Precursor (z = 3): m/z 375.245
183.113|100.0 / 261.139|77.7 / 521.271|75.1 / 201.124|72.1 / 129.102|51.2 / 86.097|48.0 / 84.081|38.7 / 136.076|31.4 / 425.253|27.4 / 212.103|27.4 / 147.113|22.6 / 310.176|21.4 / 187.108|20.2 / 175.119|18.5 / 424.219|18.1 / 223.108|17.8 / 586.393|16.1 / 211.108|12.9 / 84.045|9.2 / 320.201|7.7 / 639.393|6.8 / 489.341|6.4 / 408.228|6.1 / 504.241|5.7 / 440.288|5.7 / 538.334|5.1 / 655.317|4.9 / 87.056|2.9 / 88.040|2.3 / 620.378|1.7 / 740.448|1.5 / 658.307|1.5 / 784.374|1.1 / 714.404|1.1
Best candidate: KPQALPTKLK
Assignment confidence: 90%
Modifications: none | Elemental formula: C52H94N14O13 | Backbone bonds with an ion: 4 of 9 | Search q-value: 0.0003 | Protein: Tripartite motif-containing protein 6 (Trim6, Q8BGE7) | Position in protein: 266-275 | Protein's organism: Mus musculus | Observed mass: 1122.713 Da
Explained peaks:
| m/z | ion |
|---|---|
| 84.045 | Imm-Q-NH3 |
| 84.081 | Imm-K-NH3 |
| 86.097 | Imm-L/I |
| 129.102 | y1-H2O |
| 147.113 | y1 |
| 408.228 | b4-NH3 |
| 425.253 | b4 |
| 489.341 | y4 |
| 538.334 | b5 |
| 586.393 | y5 |

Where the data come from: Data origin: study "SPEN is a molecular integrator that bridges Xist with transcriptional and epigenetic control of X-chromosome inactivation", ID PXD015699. The origin of the sample is Mus musculus. Recorded for this sample: material: nuclear extract; extract: GFP-trap immunoprecipitate. The digestion used trypsin. Spectra from Q Exactive HF-X, fragmentation method HCD.